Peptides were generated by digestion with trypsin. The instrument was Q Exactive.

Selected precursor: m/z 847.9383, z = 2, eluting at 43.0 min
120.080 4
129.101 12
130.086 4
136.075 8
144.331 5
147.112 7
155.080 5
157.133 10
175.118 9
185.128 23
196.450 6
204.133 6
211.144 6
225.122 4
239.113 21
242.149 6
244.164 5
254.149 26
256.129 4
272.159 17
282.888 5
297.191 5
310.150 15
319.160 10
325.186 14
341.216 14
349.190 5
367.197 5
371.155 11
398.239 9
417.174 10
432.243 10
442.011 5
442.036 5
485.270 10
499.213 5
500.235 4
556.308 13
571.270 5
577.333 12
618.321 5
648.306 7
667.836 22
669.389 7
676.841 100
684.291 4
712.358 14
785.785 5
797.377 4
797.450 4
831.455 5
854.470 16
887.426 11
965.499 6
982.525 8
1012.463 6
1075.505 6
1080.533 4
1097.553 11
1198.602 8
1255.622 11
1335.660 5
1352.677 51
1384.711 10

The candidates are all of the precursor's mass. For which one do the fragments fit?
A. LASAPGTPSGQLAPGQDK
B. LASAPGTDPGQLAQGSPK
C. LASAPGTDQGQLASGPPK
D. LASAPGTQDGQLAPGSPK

Final answer: C, LASAPGTDQGQLASGPPK.

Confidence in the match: very high
Peak annotations:
| m/z | ion |
|---|---|
| 147.112 | y1 |
| 244.164 | y2 |
| 341.216 | y3 |
| 398.239 | y4 |
| 485.270 | y5 |
| 556.308 | y6 |
| 669.389 | y7 |
| 797.450 | y8 |
| 854.470 | y9 |
| 982.525 | y10 |
| 1097.553 | y11 |
| 1198.602 | y12 |
| 1255.622 | y13 |
| 1352.677 | y14 |
| 676.841 | y14^2+ |
| 712.358 | y15^2+ |
| 185.128 | b2 |
| 272.159 | b3 |
| 129.101 | y1-H2O |
| 130.086 | y1-NH3 |
| 965.499 | y10-NH3 |
| 1080.533 | y11-NH3 |
| 1335.660 | y14-NH3 |
| 667.836 | y14-H2O^2+ |
| 254.149 | b3-H2O |
| 325.186 | b4-H2O |
| 157.133 | a2 |
| 155.080 | PG internal |
| 242.149 | QL internal |
| 256.129 | SAP internal |
| 371.155 | PGTD internal |
| 499.213 | PGTDQ internal |